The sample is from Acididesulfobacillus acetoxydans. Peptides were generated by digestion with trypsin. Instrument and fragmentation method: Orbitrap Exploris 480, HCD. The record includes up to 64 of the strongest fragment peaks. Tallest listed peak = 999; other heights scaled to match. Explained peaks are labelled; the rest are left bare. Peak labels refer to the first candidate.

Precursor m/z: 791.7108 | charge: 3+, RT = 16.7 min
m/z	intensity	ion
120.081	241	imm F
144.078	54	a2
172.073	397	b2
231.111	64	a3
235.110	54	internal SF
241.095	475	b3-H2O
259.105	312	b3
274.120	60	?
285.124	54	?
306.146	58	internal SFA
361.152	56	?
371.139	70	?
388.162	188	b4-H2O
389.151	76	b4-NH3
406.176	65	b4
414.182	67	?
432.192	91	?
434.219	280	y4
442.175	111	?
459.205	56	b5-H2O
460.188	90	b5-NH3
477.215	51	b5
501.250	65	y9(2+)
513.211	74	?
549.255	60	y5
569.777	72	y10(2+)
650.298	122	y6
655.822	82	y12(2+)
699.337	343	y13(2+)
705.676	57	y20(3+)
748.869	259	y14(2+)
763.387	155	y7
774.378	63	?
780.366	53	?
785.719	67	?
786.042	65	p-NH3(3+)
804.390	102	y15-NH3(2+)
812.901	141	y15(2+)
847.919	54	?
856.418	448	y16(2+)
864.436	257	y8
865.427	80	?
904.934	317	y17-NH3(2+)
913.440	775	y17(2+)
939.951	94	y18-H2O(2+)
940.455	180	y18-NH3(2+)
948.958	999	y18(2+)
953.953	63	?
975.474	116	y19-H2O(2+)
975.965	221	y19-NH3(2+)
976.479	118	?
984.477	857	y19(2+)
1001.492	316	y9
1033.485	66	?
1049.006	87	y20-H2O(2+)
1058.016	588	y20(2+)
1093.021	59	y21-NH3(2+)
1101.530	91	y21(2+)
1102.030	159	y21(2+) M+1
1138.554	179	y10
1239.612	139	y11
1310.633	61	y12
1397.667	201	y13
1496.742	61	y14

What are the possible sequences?
1) NGSFAANSQVSATHHTITDMAGR - confident